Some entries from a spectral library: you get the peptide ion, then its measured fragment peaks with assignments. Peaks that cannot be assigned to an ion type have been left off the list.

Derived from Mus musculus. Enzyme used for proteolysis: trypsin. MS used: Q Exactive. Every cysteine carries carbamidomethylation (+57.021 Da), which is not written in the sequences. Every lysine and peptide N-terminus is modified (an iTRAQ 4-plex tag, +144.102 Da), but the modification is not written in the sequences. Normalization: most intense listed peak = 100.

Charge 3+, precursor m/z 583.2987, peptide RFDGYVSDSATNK
136.076|35 "Imm-Y"
145.108|47 "intact tag"
203.066|17 "internal SD"
282.156|31 "b3++"
291.215|92 "y1+"
310.667|25 "b4++"
388.230|17 "y2-NH3+"
392.198|40 "b5++"
405.257|65 "y2+"
441.733|17 "b6++"
506.306|82 "y3+"
533.756|13 "b8-H2O++"
542.763|33 "b8++"
563.307|38 "b3+"
577.273|17 "b9-H2O++"
577.343|30 "y4+"
620.326|40 "b4+"
664.375|34 "y5+"
755.396|67 "a5+"
766.364|12 "b5-NH3+"
779.403|17 "y6+"
783.391|100 "b5+"
854.464|31 "a6+"
866.433|25 "y7+"
882.458|22 "b6+"
1084.520|25 "b8+"
Posterior probability: 99%

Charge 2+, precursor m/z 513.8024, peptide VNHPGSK
110.071|3 "Imm-H"
145.108|10 "intact tag"
216.182|5 "a1+"
224.114|5 "internal NH-CO"
244.177|7 "b1+"
252.109|4 "internal NH"
291.214|13 "y1+"
358.220|14 "b2+"
378.246|8 "y2+"
392.214|2 "y6++"
435.268|14 "y3+"
467.284|25 "a3+"
495.278|10 "b3+"
505.286|7 "precursor-NH3++"
532.321|100 "y4+"
651.368|4 "y5-H2O+"
669.381|5 "y5+"
766.395|2 "y6-NH3+"
783.423|7 "y6+"
Posterior probability: 99%

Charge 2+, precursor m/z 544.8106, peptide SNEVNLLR
145.108|25 "intact tag"
158.093|16 "y1-NH3+"
175.119|100 "y1+"
204.146|19 "a1+"
214.119|7 "internal VN"
232.141|23 "b1+"
271.177|19 "y2-NH3+"
288.203|11 "y2+"
343.161|9 "internal NEV"
346.185|13 "b2+"
384.261|6 "y3-NH3+"
401.287|9 "y3+"
447.232|17 "a3+"
475.227|60 "b3+"
498.304|15 "y4-NH3+"
515.331|22 "y4+"
535.808|12 "precursor-H2O++"
536.302|12 "precursor-NH3++"
574.296|35 "b4+"
614.399|51 "y5+"
688.339|85 "b5+"
743.442|23 "y6+"
773.429|6 "a6+"
801.424|28 "b6+"
840.459|10 "y7-NH3+"
857.485|65 "y7+"
914.509|6 "b7+"
Posterior probability: 99%